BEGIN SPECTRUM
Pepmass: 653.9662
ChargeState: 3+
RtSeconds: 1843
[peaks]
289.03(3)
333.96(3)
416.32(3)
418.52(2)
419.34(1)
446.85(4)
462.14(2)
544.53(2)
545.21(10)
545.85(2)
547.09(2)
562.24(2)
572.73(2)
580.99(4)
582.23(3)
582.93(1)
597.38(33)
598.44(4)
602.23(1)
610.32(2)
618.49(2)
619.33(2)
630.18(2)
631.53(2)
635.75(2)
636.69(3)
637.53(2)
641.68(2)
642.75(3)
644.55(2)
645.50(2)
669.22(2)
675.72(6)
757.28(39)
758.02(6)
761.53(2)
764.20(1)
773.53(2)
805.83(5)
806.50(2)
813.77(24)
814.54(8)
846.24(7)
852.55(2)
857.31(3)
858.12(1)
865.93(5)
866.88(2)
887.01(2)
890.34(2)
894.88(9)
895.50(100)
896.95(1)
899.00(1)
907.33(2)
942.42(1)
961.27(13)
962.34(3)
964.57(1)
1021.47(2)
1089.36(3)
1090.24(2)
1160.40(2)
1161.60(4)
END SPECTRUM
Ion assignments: 333.96 is b3, 597.38 is y13+++, 675.72 is y10++, 757.28 is y11++, 813.77 is y12++, 895.50 is y13++
Assignment: AVYIYNIC(cam)DHEQC(cam)FK (99%)
Modified residues: carbamidomethylation on C8 and carbamidomethylation on C13
Theoretical neutral mass: 1958.8655 Da
Precursor error: +5.7 ppm
Protein: Saccharopine dehydrogenase (Amuc_0148, B2ULU8)
Protein's organism: Akkermansia muciniphila
Neutral mass: 1958.877 Da

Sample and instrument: The sample was obtained from Akkermansia muciniphila ATCC BAA-835. Recorded for this sample: strain: Muc T (ATCC BAA-835); material: cells; genotype: wild type; medium: basal medium with 0.5% purified mucin; time: 15 h. Digestion of the proteins employed trypsin. Spectra were acquired by CID fragmentation; the instrument was LTQ Orbitrap. MS2 resolution: low (0.5 m/z tolerance).